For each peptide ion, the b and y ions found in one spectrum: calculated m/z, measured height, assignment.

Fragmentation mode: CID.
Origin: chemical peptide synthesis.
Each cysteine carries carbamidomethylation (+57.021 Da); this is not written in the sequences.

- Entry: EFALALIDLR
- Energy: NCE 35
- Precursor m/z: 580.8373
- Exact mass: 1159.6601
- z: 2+
MZ | Relative intensity % | assignment
:--- | :--- | :---
175.12 | 2 | y1
277.12 | 5 | b2
288.20 | 21 | y2
348.16 | 10 | b3
403.23 | 65 | y3
407.26 | 3 | y7^2
442.78 | 2 | y8^2
461.24 | 12 | b4
516.31 | 96 | y4
532.28 | 16 | b5
629.40 | 99 | y5
645.36 | 22 | b6
700.44 | 100 | y6
758.44 | 14 | b7
813.52 | 21 | y7
873.47 | 8 | b8
884.56 | 20 | y8
986.56 | 3 | b9
//

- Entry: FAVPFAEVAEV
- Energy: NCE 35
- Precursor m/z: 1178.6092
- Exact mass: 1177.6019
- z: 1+
MZ | Relative intensity % | assignment
:--- | :--- | :---
417.23 | 2 | y4
546.28 | 1 | y5
562.30 | 2 | b5
617.31 | 3 | y6
633.34 | 9 | b6
762.38 | 100 | b7
861.44 | 70 | y8
932.49 | 42 | b9
960.50 | 92 | y9
1031.54 | 60 | y10
1061.53 | 3 | b10
//

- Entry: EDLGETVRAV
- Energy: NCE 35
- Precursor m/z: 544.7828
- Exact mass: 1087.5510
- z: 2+
MZ | Relative intensity % | assignment
:--- | :--- | :---
189.12 | 13 | y2
245.08 | 20 | b2
345.22 | 97 | y3
358.16 | 21 | b3
366.21 | 3 | y7^2
415.18 | 8 | b4
422.75 | 39 | y8^2
444.29 | 71 | y4
450.72 | 13 | b8^2
480.26 | 4 | y9^2
486.24 | 61 | b9^2
645.27 | 13 | b6
674.38 | 37 | y6
731.40 | 100 | y7
744.34 | 16 | b7
844.49 | 32 | y8
900.44 | 21 | b8
959.52 | 1 | y9
971.48 | 8 | b9
//

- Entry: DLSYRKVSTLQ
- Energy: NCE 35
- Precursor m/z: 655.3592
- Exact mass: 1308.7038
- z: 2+
MZ | Relative intensity % | assignment
:--- | :--- | :---
229.12 | 6 | b2
260.16 | 8 | y2
316.15 | 3 | b3
361.21 | 2 | y3
416.26 | 3 | y7^2
431.74 | 2 | b7^2
448.24 | 6 | y4
475.26 | 2 | b8^2
479.21 | 3 | b4
497.79 | 4 | y8^2
525.78 | 3 | b9^2
541.30 | 24 | y9^2
547.31 | 3 | y5
582.32 | 14 | b10^2
597.85 | 100 | y10^2
635.31 | 9 | b5
675.40 | 4 | y6
763.41 | 11 | b6
831.50 | 5 | y7
862.48 | 30 | b7
949.51 | 8 | b8
994.57 | 3 | y8
1050.56 | 6 | b9
1081.60 | 7 | y9
1163.64 | 19 | b10
//

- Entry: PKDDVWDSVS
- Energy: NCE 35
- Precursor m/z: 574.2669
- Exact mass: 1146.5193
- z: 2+
MZ | Relative intensity % | assignment
:--- | :--- | :---
205.12 | 5 | y2
226.15 | 10 | b2
292.15 | 5 | y3
341.18 | 3 | b3
371.18 | 10 | b6^2
407.18 | 11 | y4
428.70 | 16 | b7^2
456.21 | 19 | b4
472.21 | 30 | b8^2
521.75 | 68 | b9^2
525.74 | 16 | y9^2
555.28 | 70 | b5
593.26 | 33 | y5
692.33 | 8 | y6
741.36 | 62 | b6
807.35 | 3 | y7
856.38 | 100 | b7
943.42 | 41 | b8
1042.48 | 17 | b9
1050.47 | 3 | y9
//

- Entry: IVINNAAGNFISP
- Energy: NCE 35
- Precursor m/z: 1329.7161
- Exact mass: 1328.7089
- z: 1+
MZ | Relative intensity % | assignment
:--- | :--- | :---
577.30 | 3 | y5
625.37 | 1 | b6
696.40 | 3 | b7
705.36 | 2 | y7
753.43 | 4 | b8
776.39 | 8 | y8
867.47 | 9 | b9
890.44 | 3 | y9
1004.48 | 2 | y10
1014.54 | 36 | b10
1117.56 | 3 | y11
1127.62 | 85 | b11
1214.65 | 100 | b12
//